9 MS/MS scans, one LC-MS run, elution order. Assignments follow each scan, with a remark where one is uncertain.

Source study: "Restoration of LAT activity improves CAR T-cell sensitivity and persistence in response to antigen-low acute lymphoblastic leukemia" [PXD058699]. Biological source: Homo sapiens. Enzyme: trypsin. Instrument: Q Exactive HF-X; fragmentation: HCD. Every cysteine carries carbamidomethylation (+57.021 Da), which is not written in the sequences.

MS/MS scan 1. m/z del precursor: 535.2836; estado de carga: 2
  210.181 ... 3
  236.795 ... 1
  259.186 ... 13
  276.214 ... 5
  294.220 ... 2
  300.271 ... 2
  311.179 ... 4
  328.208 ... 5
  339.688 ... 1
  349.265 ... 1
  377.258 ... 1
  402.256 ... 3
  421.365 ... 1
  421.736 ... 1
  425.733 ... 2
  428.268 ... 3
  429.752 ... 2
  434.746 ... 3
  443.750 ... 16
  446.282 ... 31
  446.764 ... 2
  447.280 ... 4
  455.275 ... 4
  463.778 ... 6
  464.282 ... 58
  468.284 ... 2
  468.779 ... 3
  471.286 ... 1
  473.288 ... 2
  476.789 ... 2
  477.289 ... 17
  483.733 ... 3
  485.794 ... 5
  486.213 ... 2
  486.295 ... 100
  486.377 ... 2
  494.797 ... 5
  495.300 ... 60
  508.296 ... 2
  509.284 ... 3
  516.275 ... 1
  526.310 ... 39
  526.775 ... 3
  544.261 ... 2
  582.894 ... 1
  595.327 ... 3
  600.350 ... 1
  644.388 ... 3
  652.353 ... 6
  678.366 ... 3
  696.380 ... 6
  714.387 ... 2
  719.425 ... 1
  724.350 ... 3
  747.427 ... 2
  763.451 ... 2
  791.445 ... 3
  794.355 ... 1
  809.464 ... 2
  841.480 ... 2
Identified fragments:
- 328.208: y2 +FR[Label:13C(6)]
- 526.310: y4 +PT
- 794.355: y6 +TS[Phospho]
- 276.214: b2 +IR[Label:13C(6)]
- 377.258: b3 +T
- 544.261: b4 +S[Phospho]
- 311.179: y2-NH3
- 508.296: y4-H2O
- 509.284: y4-NH3
- 595.327: y5-H3PO4
- 696.380: y6-H3PO4
- 429.752: y7-H3PO4++
- 259.186: b2-NH3
- 446.282: b4-H3PO4
- 644.388: b6-H3PO4
- 724.350: b6-H2O
- 791.445: b7-H3PO4
- 349.265: a3
- 486.295: precursor-H3PO4++
- 526.775: precursor-NH3++
Proposed peptides:
  IR[Label:13C(6)]TS[Phospho]PTFR[Label:13C(6)] | 0.99

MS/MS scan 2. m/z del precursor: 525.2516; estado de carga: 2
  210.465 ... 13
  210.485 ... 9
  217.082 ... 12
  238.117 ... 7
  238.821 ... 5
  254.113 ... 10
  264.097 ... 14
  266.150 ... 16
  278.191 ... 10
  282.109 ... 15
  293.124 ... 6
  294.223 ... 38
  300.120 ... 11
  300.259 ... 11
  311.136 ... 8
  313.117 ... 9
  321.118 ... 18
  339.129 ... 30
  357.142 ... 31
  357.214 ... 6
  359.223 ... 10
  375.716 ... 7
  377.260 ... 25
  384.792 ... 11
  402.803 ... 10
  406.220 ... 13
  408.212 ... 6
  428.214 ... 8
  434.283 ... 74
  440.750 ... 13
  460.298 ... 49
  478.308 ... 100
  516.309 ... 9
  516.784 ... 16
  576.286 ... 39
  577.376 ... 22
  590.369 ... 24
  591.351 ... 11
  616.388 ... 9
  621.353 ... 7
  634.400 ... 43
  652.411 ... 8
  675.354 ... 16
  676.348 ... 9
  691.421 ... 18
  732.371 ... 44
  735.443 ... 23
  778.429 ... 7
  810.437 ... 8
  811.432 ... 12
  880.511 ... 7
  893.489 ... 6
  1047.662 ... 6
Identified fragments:
- 294.223: y2 +LR[Label:13C(6)]
- 576.286: y4 +TT[Phospho]
- 675.354: y5 +V
- 732.371: y6 +G
- 217.082: b2 +ES
- 377.260: y3-H3PO4
- 478.308: y4-H3PO4
- 577.376: y5-H3PO4
- 634.400: y6-H3PO4
- 735.443: y7-H3PO4
- 408.212: y7-H2O++
- 300.120: b3-H2O
- 357.142: b4-H2O
Proposed peptides:
  ESTGVTT[Phospho]LR[Label:13C(6)] | 0.98

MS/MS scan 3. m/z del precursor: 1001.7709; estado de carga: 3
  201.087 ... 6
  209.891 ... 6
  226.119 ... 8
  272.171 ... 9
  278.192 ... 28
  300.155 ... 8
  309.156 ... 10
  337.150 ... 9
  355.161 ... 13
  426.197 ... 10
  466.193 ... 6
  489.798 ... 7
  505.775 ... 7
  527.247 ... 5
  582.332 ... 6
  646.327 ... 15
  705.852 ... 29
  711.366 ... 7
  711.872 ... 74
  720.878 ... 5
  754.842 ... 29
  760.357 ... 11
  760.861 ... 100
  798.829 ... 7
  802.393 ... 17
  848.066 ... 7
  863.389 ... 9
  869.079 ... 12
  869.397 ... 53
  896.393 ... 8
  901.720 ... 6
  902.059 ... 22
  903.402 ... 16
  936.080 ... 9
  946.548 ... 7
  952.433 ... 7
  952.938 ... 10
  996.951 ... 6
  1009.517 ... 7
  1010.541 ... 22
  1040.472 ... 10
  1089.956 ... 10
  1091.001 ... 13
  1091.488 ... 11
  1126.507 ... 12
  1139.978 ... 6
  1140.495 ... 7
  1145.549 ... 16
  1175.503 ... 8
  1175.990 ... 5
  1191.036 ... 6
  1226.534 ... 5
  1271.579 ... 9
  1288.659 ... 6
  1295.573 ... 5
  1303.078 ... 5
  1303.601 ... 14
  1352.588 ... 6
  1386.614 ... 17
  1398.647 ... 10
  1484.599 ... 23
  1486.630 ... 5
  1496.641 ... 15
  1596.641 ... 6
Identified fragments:
- 646.327: y5
- 1010.541: y9
- 505.775: y9++
- 1139.978: y21++
- 1175.503: y22++ +A
- 1352.588: y26++
- 902.059: y26+++
- 300.155: b3 +VAE
- 582.332: y5-CH4SO
- 946.548: y9-CH4SO
- 996.951: y19-H3PO4++
- 1040.472: y20-H3PO4++
- 1091.001: y21-H3PO4++
- 1126.507: y22-H3PO4++
- 1191.036: y23-H3PO4++
- 1226.534: y24-H3PO4++
- 1303.601: y26-H3PO4++
Proposed peptides:
  VAEPGAEATSSTGEESGS[Phospho]EHPPAVPM[Oxidation]HNK[Label:2H(4)] | 0.30
  VAEPGAEATSSTGEES[Phospho]GSEHPPAVPM[Oxidation]HNK[Label:2H(4)] | 0.25
  VAEPGAEATSS[Phospho]TGEESGSEHPPAVPM[Oxidation]HNK[Label:2H(4)] | 0.20
  VAEPGAEATSST[Phospho]GEESGSEHPPAVPM[Oxidation]HNK[Label:2H(4)] | 0.10
  other | 0.15

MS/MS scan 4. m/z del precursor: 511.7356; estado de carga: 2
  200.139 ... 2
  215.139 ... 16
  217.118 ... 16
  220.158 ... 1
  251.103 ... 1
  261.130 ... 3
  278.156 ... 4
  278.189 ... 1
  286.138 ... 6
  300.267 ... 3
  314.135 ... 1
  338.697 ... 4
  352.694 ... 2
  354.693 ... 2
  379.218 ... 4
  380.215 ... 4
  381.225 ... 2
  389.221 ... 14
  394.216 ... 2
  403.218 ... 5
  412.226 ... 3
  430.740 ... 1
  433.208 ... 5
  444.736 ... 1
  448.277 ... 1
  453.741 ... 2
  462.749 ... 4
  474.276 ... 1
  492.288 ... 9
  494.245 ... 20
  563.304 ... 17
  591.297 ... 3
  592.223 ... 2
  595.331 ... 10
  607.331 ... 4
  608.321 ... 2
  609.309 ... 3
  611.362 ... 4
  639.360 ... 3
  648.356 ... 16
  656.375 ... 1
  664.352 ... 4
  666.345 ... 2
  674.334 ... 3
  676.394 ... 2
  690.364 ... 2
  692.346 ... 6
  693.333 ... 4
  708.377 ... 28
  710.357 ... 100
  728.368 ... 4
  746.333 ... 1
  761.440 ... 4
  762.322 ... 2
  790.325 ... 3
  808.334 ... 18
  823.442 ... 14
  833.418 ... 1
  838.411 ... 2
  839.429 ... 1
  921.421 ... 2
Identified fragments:
- 217.118: y2 +PT
- 808.334: y6
- 921.421: y7 +I
- 215.139: b2 +TI
- 492.288: b4 +DR[Label:13C(6)]
- 639.360: b5 +F
- 286.138: y3-H3PO4
- 433.208: y4-H3PO4
- 595.331: y5-H3PO4
- 710.357: y6-H3PO4
- 790.325: y6-H2O
- 823.442: y7-H3PO4
- 412.226: y7-H3PO4++
- 474.276: b4-H2O
- 708.377: b6-H3PO4
- 354.693: b6-H3PO4++
- 403.218: b7-H3PO4++
- 611.362: a5
- 462.749: precursor-H3PO4++
- 278.156: int. DR[Label:13C(6)]
- 592.223: int. DR[Label:13C(6)]FS[Phospho]
Proposed peptides:
  TIDR[Label:13C(6)]FS[Phospho]PT | 0.99

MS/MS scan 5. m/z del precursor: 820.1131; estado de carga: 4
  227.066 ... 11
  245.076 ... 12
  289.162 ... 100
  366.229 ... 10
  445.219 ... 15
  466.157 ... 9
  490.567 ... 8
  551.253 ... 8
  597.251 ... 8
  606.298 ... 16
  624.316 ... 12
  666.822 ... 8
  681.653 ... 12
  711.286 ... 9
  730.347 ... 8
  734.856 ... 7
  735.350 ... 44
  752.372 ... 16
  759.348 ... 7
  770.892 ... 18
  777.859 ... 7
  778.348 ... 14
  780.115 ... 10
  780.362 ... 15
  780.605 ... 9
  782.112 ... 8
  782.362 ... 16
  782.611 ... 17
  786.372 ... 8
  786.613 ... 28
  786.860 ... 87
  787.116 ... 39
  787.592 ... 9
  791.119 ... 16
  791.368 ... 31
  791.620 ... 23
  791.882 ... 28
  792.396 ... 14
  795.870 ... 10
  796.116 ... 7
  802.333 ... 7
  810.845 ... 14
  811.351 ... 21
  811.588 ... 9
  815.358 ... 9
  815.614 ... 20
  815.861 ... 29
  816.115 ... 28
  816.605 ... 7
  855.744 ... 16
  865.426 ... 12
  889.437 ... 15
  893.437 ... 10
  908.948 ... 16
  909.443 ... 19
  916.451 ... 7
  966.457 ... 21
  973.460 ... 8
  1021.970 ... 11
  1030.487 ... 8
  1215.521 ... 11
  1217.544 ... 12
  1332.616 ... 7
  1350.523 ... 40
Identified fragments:
- 366.229: y3 +SQK[Label:2H(4)]
- 624.316: y5 +EE
- 752.372: y6 +Q
- 889.437: y7 +H
- 445.219: y7++
- 666.822: y11++
- 735.350: y12++ +H
- 490.567: y12+++
- 791.882: y13++ +L
- 865.426: y14++ +F
- 908.948: y15++ +S
- 606.298: y15+++
- 966.457: y16++ +D
- 1030.487: y17++ +Q
- 855.744: y22+++
- 893.437: y23+++ +I
- 245.076: b2 +ED
- 1021.970: y17-NH3++
- 227.066: b2-H2O
- 815.614: precursor-H2O++++
- 815.861: precursor-NH3++++
- 816.115: precursor-NH3++++ isotope
- 909.443: y15++ isotope
Proposed peptides:
  EDS[Phospho]TSIK[Label:2H(4)]GNSDQDSFLHENSLHQEESQK[Label:2H(4)] | 0.35
  EDSTS[Phospho]IK[Label:2H(4)]GNSDQDSFLHENSLHQEESQK[Label:2H(4)] | 0.30
  EDSTSIK[Label:2H(4)]GNS[Phospho]DQDSFLHENSLHQEESQK[Label:2H(4)] | 0.15
  EDST[Phospho]SIK[Label:2H(4)]GNSDQDSFLHENSLHQEESQK[Label:2H(4)] | 0.15

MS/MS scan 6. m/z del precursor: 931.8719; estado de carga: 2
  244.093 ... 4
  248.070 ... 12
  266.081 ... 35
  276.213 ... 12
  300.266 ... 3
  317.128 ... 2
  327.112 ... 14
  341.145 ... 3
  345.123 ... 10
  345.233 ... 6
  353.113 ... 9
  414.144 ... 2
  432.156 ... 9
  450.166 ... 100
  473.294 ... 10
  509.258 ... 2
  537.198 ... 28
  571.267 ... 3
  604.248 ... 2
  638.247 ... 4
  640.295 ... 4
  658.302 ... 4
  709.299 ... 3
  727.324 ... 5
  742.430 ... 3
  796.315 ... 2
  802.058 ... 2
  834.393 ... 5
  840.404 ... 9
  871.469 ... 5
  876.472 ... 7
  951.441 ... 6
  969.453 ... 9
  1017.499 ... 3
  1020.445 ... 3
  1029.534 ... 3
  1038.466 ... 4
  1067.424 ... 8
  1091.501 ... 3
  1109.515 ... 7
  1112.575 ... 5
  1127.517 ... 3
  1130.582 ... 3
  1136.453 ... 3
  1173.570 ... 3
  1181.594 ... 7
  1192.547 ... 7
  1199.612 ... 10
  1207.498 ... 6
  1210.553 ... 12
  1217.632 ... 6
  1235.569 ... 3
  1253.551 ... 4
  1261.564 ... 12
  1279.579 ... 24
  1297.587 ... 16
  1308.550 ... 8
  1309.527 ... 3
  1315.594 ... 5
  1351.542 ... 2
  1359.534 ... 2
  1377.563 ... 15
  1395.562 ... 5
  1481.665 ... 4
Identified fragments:
- 266.081: y2 +CS
- 353.113: y3 +S
- 450.166: y4 +P
- 537.198: y5 +S
- 638.247: y6 +T
- 796.315: y8 +SA
- 276.213: b2 +R[Label:13C(6)]L
- 571.267: b4 +S[Phospho]Q
- 1067.424: b8
- 248.070: y2-H2O
- 432.156: y4-H2O
- 345.233: b3-H3PO4
- 473.294: b4-H3PO4
- 640.295: b5-H3PO4
- 727.324: b6-H3PO4
- 840.404: b7-H3PO4
- 969.453: b8-H3PO4
- 1136.453: b9-H2O
- 1127.517: b10-H3PO4
- 604.248: b10-H2O++
- 1309.527: b11-NH3
- 1315.594: b12-H3PO4
- 1395.562: b12-H2O
- 658.302: b12-H3PO4++
- 327.112: int. PSC-H2O
- 345.123: int. PSC
Proposed peptides:
  R[Label:13C(6)]LS[Phospho]QS[Phospho]SLESATSPSCS | 0.65
  R[Label:13C(6)]LS[Phospho]QSS[Phospho]LESATSPSCS | 0.30

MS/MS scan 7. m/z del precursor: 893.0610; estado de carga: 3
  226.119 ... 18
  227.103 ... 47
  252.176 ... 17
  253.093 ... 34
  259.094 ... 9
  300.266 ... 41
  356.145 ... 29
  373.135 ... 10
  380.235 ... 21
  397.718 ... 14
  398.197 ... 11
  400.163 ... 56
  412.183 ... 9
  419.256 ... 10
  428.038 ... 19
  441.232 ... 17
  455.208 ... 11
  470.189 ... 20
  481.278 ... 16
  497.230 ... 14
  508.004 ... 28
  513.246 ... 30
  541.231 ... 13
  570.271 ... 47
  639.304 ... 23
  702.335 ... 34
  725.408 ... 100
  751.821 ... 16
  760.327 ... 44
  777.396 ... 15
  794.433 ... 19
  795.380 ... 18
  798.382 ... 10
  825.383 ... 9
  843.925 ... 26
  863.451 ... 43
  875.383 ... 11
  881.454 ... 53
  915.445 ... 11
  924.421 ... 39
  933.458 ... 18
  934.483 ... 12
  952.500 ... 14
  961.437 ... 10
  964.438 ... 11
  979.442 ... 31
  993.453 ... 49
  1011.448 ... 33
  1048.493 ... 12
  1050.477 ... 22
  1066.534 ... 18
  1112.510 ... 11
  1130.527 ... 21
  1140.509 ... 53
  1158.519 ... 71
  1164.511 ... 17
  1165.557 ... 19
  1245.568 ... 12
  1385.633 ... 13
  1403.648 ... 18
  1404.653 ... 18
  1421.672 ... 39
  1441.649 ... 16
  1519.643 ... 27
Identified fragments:
- 252.176: y2 +AR[Label:13C(6)]
- 380.235: y3 +Q
- 481.278: y4 +T
- 725.408: y6 +PF
- 979.442: y8 +SS[Phospho]
- 1050.477: y9 +A
- 1164.511: y10 +N
- 1519.643: y13 +PEE
- 760.327: y13++
- 253.093: b2 +DH
- 400.163: b3 +F
- 513.246: b4 +L
- 570.271: b5 +G
- 795.380: b7 +PQ
- 398.197: b7++
- 924.421: b8 +E
- 1011.448: b9 +S
- 1158.519: b10 +F
- 794.433: y7-H3PO4
- 875.383: y7-NH3
- 397.718: y7-H3PO4++
- 881.454: y8-H3PO4
- 961.437: y8-H2O
- 441.232: y8-H3PO4++
- 952.500: y9-H3PO4
- 1066.534: y10-H3PO4
- 1421.672: y13-H3PO4
- 751.821: y13-NH3++
- 993.453: b9-H2O
- 497.230: b9-H2O++
- 1140.509: b10-H2O
- 1130.527: a10
- 226.119: int. PQ
- 227.103: int. PE
- 259.094: int. EE
- 356.145: int. PEE
- 373.135: int. EEN
- 412.183: int. GPQE
- 470.189: int. PEEN
Proposed peptides:
  DHFLGPQESFPEENASS[Phospho]PFTQAR[Label:13C(6)] | 0.99

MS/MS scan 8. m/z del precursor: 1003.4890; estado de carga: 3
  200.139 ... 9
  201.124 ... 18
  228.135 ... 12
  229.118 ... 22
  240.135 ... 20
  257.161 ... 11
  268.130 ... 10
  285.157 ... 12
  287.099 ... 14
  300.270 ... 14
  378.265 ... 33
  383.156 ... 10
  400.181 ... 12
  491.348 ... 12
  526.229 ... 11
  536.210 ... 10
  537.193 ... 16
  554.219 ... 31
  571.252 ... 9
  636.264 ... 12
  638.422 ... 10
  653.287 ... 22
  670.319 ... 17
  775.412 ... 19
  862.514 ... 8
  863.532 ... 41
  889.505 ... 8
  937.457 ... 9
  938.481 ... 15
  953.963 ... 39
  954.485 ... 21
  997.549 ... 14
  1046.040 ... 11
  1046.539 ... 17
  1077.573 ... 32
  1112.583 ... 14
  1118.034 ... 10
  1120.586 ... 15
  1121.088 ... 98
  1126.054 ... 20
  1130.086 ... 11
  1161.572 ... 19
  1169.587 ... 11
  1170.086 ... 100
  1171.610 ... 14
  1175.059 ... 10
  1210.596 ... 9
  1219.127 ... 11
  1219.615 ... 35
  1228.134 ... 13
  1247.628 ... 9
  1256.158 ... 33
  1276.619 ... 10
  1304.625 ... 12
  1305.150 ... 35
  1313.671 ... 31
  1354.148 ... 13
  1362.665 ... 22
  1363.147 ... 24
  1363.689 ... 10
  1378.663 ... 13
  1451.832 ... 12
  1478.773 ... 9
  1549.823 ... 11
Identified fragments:
- 378.265: y3 +NLK[Label:2H(4)]
- 491.348: y4 +I
- 638.422: y5 +F
- 863.532: y7 +PQ
- 1478.773: y12
- 1549.823: y13 +A
- 775.412: y13++
- 1046.539: y18++
- 1170.086: y20++ +SC
- 1219.615: y21++ +V
- 1276.619: y22++ +N
- 1305.150: y23++ +G
- 1362.665: y24++ +D
- 285.157: b3 +GNI
- 400.181: b4 +D
- 571.252: b6 +GN
- 670.319: b7 +V
- 1451.832: y13-H3PO4
- 997.549: y18-H3PO4++
- 1077.573: y19-H3PO4++
- 1118.034: y19-NH3++
- 1121.088: y20-H3PO4++
- 1161.572: y20-NH3++
- 1210.596: y21-H2O++
- 1256.158: y23-H3PO4++
- 1313.671: y24-H3PO4++
- 1354.148: y24-NH3++
- 268.130: b3-NH3
- 383.156: b4-NH3
- 554.219: b6-NH3
- 653.287: b7-NH3
- 257.161: a3
- 200.139: int. NI-CO
- 201.124: int. ID-CO
- 228.135: int. NI
- 229.118: int. ID
- 287.099: int. DGN
Proposed peptides:
  GNIDGNVSCSENLVANTAR[Label:13C(6)]S[Phospho]PQFINLK[Label:2H(4)] | 0.85
  GNIDGNVSCSENLVANT[Phospho]AR[Label:13C(6)]SPQFINLK[Label:2H(4)] | 0.10

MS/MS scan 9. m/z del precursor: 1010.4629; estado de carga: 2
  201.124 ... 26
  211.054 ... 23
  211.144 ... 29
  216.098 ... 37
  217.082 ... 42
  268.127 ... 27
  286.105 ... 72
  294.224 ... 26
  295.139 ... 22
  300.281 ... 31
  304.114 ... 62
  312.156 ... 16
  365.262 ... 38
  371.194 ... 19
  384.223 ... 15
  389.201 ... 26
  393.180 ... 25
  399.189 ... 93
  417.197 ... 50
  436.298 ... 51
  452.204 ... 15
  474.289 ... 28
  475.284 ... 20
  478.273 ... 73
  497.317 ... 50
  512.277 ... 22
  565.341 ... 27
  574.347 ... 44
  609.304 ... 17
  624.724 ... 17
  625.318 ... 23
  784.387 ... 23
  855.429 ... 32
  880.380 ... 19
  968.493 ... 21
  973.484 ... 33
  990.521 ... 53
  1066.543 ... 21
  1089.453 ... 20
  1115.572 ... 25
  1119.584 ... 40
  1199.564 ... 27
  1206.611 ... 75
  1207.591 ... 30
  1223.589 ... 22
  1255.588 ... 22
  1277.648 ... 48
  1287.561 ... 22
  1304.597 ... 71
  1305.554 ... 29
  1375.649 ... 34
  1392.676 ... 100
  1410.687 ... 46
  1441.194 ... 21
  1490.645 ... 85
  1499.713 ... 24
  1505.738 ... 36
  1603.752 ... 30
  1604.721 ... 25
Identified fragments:
- 294.224: y2 +IR[Label:13C(6)]
- 365.262: y3 +A
- 436.298: y4 +A
- 565.341: y5 +E
- 973.484: y8 +S[Phospho]QL
- 1304.597: y11 +SED
- 1490.645: y13 +DA
- 1603.752: y14 +I
- 217.082: b2 +SE
- 304.114: b3 +S
- 417.197: b4 +L
- 990.521: y9-H3PO4
- 1119.584: y10-H3PO4
- 1206.611: y11-H3PO4
- 1287.561: y11-NH3
- 1277.648: y12-H3PO4
- 1392.676: y13-H3PO4
- 1505.738: y14-H3PO4
- 286.105: b3-H2O
- 399.189: b4-H2O
- 512.277: b5-H2O
- 389.201: a4
- 201.124: int. SL
- 371.194: int. QLE
Proposed peptides:
  SESLIDASEDS[Phospho]QLEAAIR[Label:13C(6)] | 0.99